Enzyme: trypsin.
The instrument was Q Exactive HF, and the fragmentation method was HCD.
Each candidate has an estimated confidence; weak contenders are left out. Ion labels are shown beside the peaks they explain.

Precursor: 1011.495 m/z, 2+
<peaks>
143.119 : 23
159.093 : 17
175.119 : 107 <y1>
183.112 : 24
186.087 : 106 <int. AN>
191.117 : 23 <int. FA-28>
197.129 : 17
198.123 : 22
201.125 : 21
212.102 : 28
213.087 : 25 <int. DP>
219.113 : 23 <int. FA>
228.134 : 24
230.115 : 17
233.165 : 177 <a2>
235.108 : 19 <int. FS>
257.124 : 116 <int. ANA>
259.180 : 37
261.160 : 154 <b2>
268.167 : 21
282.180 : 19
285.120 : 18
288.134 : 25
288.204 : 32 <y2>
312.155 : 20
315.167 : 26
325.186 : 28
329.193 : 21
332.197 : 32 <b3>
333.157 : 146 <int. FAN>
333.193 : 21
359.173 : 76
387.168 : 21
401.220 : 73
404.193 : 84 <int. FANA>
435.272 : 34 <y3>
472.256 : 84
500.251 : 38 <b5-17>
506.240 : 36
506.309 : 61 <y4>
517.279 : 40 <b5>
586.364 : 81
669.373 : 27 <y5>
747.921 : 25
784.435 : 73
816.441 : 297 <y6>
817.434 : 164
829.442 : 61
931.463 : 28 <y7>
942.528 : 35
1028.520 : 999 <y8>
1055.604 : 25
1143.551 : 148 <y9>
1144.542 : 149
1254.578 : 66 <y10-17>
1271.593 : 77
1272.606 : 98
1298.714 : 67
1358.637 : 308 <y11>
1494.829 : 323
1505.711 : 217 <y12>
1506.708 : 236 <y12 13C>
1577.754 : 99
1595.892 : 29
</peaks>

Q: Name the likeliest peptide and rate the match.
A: LFANAFSQDPDFYAFIR
Confidence: secure
Alternatives: n/a